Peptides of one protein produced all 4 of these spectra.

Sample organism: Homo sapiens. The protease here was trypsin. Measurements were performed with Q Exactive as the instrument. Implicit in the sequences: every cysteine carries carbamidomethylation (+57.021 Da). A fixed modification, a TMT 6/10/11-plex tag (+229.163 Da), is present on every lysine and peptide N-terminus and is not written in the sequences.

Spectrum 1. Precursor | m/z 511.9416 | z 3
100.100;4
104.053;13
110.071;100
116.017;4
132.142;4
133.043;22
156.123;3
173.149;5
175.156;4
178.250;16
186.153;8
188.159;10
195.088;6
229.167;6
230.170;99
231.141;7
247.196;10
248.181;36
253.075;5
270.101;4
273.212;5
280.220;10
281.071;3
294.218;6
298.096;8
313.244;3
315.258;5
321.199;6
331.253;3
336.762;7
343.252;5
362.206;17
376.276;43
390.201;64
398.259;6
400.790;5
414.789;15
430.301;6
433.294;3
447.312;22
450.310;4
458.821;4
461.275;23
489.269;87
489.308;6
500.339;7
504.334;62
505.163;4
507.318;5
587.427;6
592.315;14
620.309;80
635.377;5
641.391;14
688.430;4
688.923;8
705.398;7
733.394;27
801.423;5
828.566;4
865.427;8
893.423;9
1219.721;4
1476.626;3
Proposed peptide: CVMLCHGAK (99%)
Annotated peaks:
  104.053 immonium M
  110.071 immonium H
  133.043 immonium C(cam)
  195.088 internal HG
  230.170 intact tag
  270.101 internal CH-CO
  298.096 internal CH
  321.199 y4(2+)
  362.206 a1
  376.276 y1
  390.201 b1
  447.312 y2
  461.275 a2
  489.269 b2
  504.334 y3
  592.315 a3
  620.309 b3
  641.391 y4
  705.398 a4
  733.394 b4
  801.423 y5
  865.427 a5
  893.423 b5

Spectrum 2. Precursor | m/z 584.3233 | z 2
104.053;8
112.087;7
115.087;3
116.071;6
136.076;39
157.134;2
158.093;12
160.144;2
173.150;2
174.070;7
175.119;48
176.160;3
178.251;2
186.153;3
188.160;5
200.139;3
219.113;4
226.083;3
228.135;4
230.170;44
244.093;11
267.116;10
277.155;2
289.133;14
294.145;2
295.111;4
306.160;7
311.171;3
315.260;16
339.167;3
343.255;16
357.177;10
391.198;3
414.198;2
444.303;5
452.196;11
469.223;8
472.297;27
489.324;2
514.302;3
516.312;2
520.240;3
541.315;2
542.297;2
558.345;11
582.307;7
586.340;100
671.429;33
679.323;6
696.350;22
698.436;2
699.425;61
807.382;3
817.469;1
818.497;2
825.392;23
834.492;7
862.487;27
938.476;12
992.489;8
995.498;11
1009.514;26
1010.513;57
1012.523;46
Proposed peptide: IENIYMR (99%)
Annotated peaks:
  104.053 immonium M
  112.087 immonium R-NH3
  136.076 immonium Y
  158.093 y1-NH3
  175.119 y1
  200.139 internal NI-CO
  226.083 internal EN-H2O
  228.135 internal NI
  230.170 intact tag
  244.093 internal EN
  267.116 internal YM-CO
  277.155 internal IY
  289.133 y2-NH3
  295.111 internal YM
  306.160 y2
  315.260 a1
  339.167 internal ENI-H2O
  343.255 b1
  357.177 internal ENI
  391.198 internal NIY
  444.303 a2
  452.196 y3-NH3
  469.223 y3
  472.297 b2
  520.240 internal ENIY
  558.345 a3
  582.307 y4
  586.340 b3
  671.429 a4
  679.323 y5-NH3
  696.350 y5
  699.425 b4
  807.382 y6-H2O
  825.392 y6
  834.492 a5
  862.487 b5

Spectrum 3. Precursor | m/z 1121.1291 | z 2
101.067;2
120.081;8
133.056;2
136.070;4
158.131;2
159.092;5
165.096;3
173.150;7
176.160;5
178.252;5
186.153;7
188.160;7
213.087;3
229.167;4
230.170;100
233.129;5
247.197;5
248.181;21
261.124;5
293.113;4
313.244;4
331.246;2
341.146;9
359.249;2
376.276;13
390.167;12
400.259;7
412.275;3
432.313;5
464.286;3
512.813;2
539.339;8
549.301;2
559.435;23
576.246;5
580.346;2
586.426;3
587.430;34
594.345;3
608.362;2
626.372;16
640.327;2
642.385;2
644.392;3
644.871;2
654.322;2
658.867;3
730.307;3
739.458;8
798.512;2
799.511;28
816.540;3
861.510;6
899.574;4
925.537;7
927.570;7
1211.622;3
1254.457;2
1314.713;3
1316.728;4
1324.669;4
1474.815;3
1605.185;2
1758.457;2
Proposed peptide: KPDQPYEWLSYK (99%)
Annotated peaks:
  159.092 immonium W
  230.170 intact tag
  341.146 internal PDQ
  359.249 y1-NH3
  376.276 y1
  390.167 internal PYE
  539.339 y2
  559.435 a1
  576.246 internal PYEW
  587.430 b1
  594.345 b6(2+)
  608.362 y3-H2O
  626.372 y3
  658.867 b7(2+)
  730.307 internal PDQPYE
  739.458 y4
  799.511 b3
  899.574 a4
  925.537 y5
  927.570 b4
  1316.728 b7

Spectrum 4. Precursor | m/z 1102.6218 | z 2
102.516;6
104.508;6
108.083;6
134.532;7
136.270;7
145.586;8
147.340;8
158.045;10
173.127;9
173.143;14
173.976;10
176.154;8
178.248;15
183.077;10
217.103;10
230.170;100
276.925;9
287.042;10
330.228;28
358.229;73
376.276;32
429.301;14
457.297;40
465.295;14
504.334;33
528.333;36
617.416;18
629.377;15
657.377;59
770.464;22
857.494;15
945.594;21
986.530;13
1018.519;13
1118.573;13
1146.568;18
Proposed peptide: QVAELSECIGSALIQK (99%)
Annotated peaks:
  230.170 intact tag
  358.229 b1
  376.276 y1
  429.301 a2
  457.297 b2
  504.334 y2
  528.333 b3
  617.416 y3
  657.377 b4
  770.464 b5
  857.494 b6
  945.594 y7
  986.530 b7
  1118.573 a8
  1146.568 b8

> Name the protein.
Long-chain-fatty-acid--CoA ligase 1 (ACSL1, P33121).

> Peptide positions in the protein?
KPDQPYEWLSYK (113-124), QVAELSECIGSALIQK (125-140), CVMLCHGAK (332-340), IENIYMR (573-579).

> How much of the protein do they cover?
Covered residues: 44/698 (6%).